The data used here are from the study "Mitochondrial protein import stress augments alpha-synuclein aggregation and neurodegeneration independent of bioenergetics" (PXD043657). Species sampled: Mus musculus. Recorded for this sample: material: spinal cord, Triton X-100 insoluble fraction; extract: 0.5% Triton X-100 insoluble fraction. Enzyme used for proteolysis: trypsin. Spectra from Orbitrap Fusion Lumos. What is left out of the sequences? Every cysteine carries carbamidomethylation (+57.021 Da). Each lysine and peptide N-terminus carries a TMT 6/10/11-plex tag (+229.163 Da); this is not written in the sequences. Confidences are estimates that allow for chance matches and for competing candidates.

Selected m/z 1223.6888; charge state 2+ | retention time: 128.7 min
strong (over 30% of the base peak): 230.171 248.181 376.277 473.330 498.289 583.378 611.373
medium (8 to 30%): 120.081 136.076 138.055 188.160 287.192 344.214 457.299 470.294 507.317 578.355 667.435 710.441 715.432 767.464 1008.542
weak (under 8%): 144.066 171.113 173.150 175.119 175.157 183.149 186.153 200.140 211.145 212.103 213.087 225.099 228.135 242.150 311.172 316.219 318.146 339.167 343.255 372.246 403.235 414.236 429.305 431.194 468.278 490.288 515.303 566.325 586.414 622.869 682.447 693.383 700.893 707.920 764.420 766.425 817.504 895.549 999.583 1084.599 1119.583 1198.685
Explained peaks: 230.171 -> whole tag, 583.378 -> a4, 376.277 -> y1, 611.373 -> b4, 498.289 -> b3, 578.355 -> y3, 710.441 -> b5, 1008.542 -> y7, 120.081 -> F immonium, 136.076 -> Y immonium, 767.464 -> b6, 507.317 -> y2, 470.294 -> a3, 287.192 -> b1, 318.146 -> internal GPY, 682.447 -> a5, 1084.599 -> b9, 490.288 -> y2-NH3, 431.194 -> internal PFAD, 764.420 -> y5, 693.383 -> y4, 1119.583 -> y8-NH3
Proposed peptides:
#1 GPNIVGPYGILQPFADAMK	0.99
Mods: only the fixed ones
Calculated mass: 2445.3496 Da
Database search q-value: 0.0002
Neutral mass: 2445.363 Da